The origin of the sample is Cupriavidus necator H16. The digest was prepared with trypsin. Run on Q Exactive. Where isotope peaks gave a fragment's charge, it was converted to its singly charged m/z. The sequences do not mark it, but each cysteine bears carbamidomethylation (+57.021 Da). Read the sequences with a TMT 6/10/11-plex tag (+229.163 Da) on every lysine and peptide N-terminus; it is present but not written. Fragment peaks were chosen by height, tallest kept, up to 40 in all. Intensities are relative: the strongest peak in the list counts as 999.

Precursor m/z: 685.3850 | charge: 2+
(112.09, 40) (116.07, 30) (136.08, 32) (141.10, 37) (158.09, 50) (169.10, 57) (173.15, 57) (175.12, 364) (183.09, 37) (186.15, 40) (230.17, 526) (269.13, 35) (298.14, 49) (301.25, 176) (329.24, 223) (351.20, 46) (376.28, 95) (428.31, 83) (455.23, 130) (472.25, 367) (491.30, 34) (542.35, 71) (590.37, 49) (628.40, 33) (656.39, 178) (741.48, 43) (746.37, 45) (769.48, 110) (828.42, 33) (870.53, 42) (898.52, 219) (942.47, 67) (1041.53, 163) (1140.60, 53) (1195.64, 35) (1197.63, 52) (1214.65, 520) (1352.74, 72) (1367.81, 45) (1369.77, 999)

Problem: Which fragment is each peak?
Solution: y1 +R = 175.12 | y4 +PAE = 472.25 | y7 +NLE = 828.42 | y8 +N = 942.47 | y9 +V = 1041.53 | b1 +V = 329.24 | b2 +V = 428.31 | b3 +N = 542.35 | b4 +N = 656.39 | b5 +L = 769.48 | b6 +E = 898.52 | b9 +PAE = 1195.64 | y1-NH3 = 158.09 | y4-NH3 = 455.23 | a1 = 301.25 | a4 = 628.40 | a5 = 741.48 | a6 = 870.53 | p = 1369.77 | int(PA-CO) = 141.10 | int(PA) = 169.10 | int(EPA) = 298.14 | immonium R-NH3 = 112.09 | whole tag = 230.17

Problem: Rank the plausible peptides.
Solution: VVNNLEPAER - 0.99

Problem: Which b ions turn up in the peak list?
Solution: b1, b2, b3, b4, b5, b6 and b9.

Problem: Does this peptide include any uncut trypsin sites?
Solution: No.